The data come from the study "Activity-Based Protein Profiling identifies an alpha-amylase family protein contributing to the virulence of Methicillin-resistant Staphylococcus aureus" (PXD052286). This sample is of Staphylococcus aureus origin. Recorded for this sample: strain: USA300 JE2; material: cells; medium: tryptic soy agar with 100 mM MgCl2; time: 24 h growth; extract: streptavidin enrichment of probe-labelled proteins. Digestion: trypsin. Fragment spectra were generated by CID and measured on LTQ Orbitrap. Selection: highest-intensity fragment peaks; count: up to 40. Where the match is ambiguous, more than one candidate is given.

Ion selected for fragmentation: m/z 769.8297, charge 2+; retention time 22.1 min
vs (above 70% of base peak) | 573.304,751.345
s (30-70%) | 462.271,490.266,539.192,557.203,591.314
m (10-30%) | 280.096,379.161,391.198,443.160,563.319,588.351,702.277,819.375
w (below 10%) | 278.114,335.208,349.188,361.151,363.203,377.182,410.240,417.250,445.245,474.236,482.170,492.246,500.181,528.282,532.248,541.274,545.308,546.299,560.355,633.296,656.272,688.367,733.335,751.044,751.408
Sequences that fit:
1. EEM[Oxidation]SNIWTDQNR (90%)
Modified residues: oxidation on M3
Matched intensity: 7%
Bonds covered: 3 of 11
Protein match: Adenylosuccinate lyase (purB, Q99SX9)
Taxon: Staphylococcus aureus
Neutral mass: 1537.645 Da
Stretches of unproven order: E1-I6, D9-R12
Peaks accounted for: y4 (532.25), y5 (633.30), y6 (819.38), b6-H2O (702.28)